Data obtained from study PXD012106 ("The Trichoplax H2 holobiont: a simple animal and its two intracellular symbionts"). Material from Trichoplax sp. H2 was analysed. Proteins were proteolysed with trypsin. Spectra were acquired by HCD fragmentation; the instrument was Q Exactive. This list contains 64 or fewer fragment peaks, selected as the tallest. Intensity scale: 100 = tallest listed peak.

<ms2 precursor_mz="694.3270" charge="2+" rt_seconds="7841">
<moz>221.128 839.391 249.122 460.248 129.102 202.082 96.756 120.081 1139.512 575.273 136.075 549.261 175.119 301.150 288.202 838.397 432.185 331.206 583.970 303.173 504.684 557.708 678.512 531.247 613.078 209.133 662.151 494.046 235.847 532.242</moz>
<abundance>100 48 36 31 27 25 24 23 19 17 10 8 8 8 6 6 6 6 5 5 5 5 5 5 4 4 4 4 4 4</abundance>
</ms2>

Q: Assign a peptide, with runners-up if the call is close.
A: TFSNVYTN(deam)EGVR
Estimated probability: 99%
Could also be: none found

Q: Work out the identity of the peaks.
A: 175.119 = y1, 331.206 = y3, 460.248 = y4, 575.273 = y5, 839.391 = y7, 1139.512 = y10, 249.122 = b2, 549.261 = b5, 432.185 = b4-H2O, 531.247 = b5-H2O, 532.242 = b5-NH3, 221.128 = a2, 202.082 = internal SN, 301.150 = internal SNV, 120.081 = imm. F, 136.075 = imm. Y

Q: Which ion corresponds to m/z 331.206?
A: The peak at m/z 331.206 is y3: the last 3 residues (GVR), charge 1+.

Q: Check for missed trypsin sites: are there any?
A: No site was missed.

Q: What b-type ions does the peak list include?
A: b2 and b5.